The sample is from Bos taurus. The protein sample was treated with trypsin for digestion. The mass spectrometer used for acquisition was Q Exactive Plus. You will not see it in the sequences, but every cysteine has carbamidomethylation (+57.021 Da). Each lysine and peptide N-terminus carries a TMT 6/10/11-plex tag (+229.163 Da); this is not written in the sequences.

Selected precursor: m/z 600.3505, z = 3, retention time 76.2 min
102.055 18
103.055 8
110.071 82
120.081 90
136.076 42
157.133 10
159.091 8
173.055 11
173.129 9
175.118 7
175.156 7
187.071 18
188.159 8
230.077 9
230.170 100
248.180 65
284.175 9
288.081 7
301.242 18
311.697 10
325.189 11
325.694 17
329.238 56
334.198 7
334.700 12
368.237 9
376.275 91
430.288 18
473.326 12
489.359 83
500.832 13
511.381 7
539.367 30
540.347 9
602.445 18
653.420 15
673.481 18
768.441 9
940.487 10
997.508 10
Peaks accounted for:
102.055 imm E
230.077 internal GN[+0.9840]G
230.170 intact tag
288.081 internal DGN[+0.9840]
301.242 a1
329.238 b1
376.275 y1
489.359 y2
511.381 a3
539.367 b3
602.445 y3
653.420 b4
673.481 y4
768.441 b5
940.487 b7
997.508 b8
Hits:
1. VPINDGN[+0.9840]GEAILK 98%
Mods: deamidation on N7; Monoisotopic mass: 1798.0242 Da; Intensity explained: 50%; Backbone bonds with an ion: 10 of 12; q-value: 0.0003; Source protein: Complement C3 (C3, Q2UVX4); Residues whose order the peaks leave open: P2-I3, G6-N7